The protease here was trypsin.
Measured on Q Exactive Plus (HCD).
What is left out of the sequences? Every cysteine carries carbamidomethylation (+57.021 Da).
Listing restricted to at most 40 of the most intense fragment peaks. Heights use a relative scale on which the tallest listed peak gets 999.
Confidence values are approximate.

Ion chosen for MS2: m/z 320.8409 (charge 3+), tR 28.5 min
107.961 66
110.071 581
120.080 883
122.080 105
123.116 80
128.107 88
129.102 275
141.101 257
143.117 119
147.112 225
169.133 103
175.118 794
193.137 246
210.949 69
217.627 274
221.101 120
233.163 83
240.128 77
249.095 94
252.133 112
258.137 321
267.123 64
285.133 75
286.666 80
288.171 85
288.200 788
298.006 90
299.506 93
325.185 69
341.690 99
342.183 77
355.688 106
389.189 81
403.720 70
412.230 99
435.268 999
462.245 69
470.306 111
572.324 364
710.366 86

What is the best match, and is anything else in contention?
1) M[Oxidation]LQHFIR, 98%

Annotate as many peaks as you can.
110.07 immonium H | 120.08 immonium F | 175.12 y1 | 285.13 internal HF | 286.67 y4++ | 288.20 y2 | 299.51 precursor-CH4SO+++ | 325.19 b3-CH4SO | 342.18 y5-NH3++ | 435.27 y3 | 462.25 b4-CH4SO | 572.32 y4

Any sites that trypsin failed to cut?
Count: 0.

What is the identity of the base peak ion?
The annotation at m/z 435.268 is y3, which stands for the last 3 residues (FIR), charge 1+.

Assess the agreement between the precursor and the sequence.
Computed m/z 320.8410, giving -0.2 ppm error.

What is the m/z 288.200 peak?
The ion y2 gives the peak at m/z 288.200; it corresponds to the last 2 residues (IR), charge 1+.